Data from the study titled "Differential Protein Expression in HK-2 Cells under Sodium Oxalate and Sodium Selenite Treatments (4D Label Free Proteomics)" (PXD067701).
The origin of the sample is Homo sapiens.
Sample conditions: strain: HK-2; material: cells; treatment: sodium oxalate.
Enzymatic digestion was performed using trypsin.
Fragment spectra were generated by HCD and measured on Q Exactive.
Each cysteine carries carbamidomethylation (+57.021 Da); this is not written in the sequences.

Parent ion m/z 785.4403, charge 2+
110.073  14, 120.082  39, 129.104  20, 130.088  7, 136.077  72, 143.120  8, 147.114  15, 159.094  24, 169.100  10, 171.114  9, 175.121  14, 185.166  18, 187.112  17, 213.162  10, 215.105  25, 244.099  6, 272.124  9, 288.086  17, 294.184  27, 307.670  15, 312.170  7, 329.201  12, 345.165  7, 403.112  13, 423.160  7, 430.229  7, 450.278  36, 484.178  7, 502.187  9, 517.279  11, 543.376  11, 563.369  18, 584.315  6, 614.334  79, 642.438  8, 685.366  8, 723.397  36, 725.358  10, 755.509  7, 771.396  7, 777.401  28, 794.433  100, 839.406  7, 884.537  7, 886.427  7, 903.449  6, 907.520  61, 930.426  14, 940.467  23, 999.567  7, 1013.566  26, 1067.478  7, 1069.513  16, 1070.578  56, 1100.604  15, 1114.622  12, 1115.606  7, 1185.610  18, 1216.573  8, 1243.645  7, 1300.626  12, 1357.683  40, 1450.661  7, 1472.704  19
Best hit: IVNEDDELVAIIAR (moderate)
Labelled peaks: {"y1": 175.121, "y6": 642.438, "y7": 755.509, "y9": 999.567, "y10": 1114.622, "y11": 1243.645, "y12": 1357.683, "b2": 213.162, "a2": 185.166}